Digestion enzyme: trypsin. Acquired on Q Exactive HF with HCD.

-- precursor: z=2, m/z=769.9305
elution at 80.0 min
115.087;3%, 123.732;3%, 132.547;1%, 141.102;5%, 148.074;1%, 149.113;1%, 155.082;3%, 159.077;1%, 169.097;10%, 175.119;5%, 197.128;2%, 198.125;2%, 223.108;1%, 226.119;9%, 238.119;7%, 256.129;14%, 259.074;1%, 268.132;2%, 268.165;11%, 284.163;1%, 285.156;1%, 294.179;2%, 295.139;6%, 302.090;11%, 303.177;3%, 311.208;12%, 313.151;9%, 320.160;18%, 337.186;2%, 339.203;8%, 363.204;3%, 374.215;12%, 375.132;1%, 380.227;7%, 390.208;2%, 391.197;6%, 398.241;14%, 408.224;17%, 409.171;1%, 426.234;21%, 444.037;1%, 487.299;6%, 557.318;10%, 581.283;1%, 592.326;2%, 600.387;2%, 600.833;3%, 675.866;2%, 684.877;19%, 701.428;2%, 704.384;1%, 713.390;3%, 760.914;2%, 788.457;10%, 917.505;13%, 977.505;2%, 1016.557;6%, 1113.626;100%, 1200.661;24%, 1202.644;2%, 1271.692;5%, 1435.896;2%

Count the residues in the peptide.
Length: 15 residues.

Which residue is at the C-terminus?
Arginine, R.

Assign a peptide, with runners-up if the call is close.
LGPASPVESTLLAQR
Confidence: 99%

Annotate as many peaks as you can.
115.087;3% ?, 123.732;3% ?, 132.547;1% ?, 141.102;5% internal PA-28, 148.074;1% ?, 149.113;1% ?, 155.082;3% internal GP, 159.077;1% internal AS, 169.097;10% internal PA, 175.119;5% y1, 197.128;2% internal PV, 198.125;2% ?, 223.108;1% ?, 226.119;9% internal GPA, 238.119;7% internal PAS-18, 256.129;14% internal PAS, 259.074;1% ?, 268.132;2% ?, 268.165;11% b3, 284.163;1% internal SPV, 285.156;1% ?, 294.179;2% ?, 295.139;6% ?, 302.090;11% ?, 303.177;3% y2, 311.208;12% a4, 313.151;9% internal GPAS, 320.160;18% ?, 337.186;2% ?, 339.203;8% b4, 363.204;3% ?, 374.215;12% y3, 375.132;1% ?, 380.227;7% ?, 390.208;2% ?, 391.197;6% ?, 398.241;14% a5, 408.224;17% b5-18, 409.171;1% ?, 426.234;21% b5, 444.037;1% ?, 487.299;6% y4, 557.318;10% y10^2, 581.283;1% ?, 592.326;2% ?, 600.387;2% y5, 600.833;3% y11^2, 675.866;2% y13-18^2, 684.877;19% y13^2, 701.428;2% y6, 704.384;1% y14-18^2, 713.390;3% y14^2, 760.914;2% ?, 788.457;10% y7, 917.505;13% y8, 977.505;2% ?, 1016.557;6% ?, 1113.626;100% y10, 1200.661;24% y11, 1202.644;2% ?, 1271.692;5% y12, 1435.896;2% ?